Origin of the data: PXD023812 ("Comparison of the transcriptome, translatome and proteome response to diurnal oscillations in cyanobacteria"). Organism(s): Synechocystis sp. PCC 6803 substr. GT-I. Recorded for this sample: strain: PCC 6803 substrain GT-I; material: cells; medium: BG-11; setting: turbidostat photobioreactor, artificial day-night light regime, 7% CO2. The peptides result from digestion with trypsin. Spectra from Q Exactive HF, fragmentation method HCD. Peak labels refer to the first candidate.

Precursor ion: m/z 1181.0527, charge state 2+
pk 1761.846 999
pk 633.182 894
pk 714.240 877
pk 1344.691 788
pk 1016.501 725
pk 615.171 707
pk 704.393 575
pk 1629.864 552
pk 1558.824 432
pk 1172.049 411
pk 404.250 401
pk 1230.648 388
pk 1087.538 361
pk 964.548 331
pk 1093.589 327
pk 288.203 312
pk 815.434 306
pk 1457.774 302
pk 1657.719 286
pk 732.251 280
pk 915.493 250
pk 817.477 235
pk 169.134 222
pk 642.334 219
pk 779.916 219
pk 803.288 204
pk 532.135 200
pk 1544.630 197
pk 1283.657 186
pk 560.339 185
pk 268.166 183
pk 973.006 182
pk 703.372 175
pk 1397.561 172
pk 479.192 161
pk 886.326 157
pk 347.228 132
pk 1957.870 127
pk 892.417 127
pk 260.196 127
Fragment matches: [(260.20, "y2 +IK"), (347.23, "y3 +S"), (404.25, "y4 +G"), (560.34, "y6 +GV"), (704.39, "y8 +GS"), (817.48, "y9 +L"), (964.55, "y10 +F"), (1093.59, "y11 +E"), (1230.65, "y12 +H"), (1344.69, "y13 +N"), (1457.77, "y14 +I"), (1558.82, "y15 +T"), (779.92, "y15^2"), (1629.86, "y16 +A"), (815.43, "y16^2"), (915.49, "y18^2 +TV"), (973.01, "y19^2 +D"), (532.14, "b5"), (633.18, "b6 +T"), (732.25, "b7 +V"), (803.29, "b8 +A"), (1397.56, "b13"), (1544.63, "b14 +F"), (1657.72, "b15 +L"), (1957.87, "b19"), (615.17, "b6-H2O"), (714.24, "b7-H2O"), (886.33, "b9-H2O"), (1172.05, "precursor-H2O^2")]
Interpretation: C[+39.9949]SADDTVATINHEFLGSGVGSIK
Estimated confidence: moderate, 70%
Next best: none close